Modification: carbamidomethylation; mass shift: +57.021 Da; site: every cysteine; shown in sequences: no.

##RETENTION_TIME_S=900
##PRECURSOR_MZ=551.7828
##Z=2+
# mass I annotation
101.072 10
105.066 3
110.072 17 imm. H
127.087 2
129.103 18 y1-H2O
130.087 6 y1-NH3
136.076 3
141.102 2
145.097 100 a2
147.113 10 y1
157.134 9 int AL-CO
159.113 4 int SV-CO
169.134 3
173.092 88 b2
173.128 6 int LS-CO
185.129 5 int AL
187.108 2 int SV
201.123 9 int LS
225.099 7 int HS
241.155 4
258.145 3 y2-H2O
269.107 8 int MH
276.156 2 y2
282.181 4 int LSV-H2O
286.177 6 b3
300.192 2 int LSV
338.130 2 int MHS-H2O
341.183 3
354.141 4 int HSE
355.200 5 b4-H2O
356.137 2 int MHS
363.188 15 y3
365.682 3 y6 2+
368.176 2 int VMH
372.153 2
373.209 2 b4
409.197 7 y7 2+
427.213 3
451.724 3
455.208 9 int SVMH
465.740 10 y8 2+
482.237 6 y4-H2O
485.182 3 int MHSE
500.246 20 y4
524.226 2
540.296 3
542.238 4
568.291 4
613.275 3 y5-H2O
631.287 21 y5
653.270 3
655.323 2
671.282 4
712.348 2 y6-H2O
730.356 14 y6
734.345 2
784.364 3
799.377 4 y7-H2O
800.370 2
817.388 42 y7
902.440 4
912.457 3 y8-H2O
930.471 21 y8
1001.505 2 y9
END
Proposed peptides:
#1 TALSVMHSEK (almost certain)
Mods: none
Precursor mass error: +2.0 ppm
Intensity explained: 88%
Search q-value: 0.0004
Cleavage: one end was not made by the enzyme
Order not shown by the fragments: none

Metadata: Taxonomy: Salmo salar. Sample conditions: material: blood serum. Proteins were subjected to digestion with trypsin. The instrument in this experiment was Q Exactive; ions were fragmented by HCD.